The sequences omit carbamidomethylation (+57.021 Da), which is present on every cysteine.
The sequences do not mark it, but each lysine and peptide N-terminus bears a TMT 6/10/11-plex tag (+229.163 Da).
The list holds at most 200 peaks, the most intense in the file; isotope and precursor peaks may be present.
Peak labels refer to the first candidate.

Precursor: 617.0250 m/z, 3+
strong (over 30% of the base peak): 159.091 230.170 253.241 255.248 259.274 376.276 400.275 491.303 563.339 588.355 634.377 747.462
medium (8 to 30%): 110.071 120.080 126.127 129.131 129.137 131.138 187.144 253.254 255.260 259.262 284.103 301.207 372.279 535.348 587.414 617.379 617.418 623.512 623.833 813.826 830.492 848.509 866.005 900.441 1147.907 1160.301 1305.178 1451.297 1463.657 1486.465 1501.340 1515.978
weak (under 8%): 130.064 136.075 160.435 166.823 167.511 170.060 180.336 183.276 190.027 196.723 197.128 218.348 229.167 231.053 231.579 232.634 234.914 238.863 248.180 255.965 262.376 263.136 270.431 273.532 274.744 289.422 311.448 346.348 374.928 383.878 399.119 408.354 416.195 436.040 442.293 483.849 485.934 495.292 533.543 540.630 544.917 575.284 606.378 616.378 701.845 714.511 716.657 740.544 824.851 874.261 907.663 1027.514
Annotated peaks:
m/z 376.276: y1
m/z 491.303: y2
m/z 588.355: y3
m/z 301.207: b1
m/z 400.275: b2
m/z 563.339: b3
m/z 634.377: b4
m/z 747.462: b5
m/z 848.509: b6
m/z 830.492: b6-H2O
m/z 372.279: a2
m/z 535.348: a3
m/z 606.378: a4
m/z 136.075: imm(Y)
m/z 159.091: imm(W)
m/z 230.170: tag ion
m/z 126.127: reporter
m/z 129.131: reporter
m/z 129.137: reporter
m/z 131.138: reporter
Proposed sequence: AVYAITLNWPDK
Estimated probability: 0.99
PTMs: only the fixed ones | Elemental formula: C82[13C]8H139N17[15N]2O22 | Calculated mass: 1848.0551 Da | Error: -1.1 ppm | Intensity explained: 49% | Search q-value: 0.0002 | Observed mass: 1848.053 Da

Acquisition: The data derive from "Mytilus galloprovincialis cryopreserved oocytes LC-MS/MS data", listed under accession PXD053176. The sample originates from Mytilus galloprovincialis. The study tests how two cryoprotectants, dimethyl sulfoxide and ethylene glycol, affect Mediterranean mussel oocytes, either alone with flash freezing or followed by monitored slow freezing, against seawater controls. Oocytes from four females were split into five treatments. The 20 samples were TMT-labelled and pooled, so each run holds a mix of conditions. The sample: material: oocytes; multiplexed conditions: seawater control, DMSO 1.5 M, ethylene glycol 1.5 M, each cryoprotectant with flash freezing or monitored slow freezing; fraction: 7. Protease for the digest: trypsin. MS instrument: LTQ Orbitrap Elite.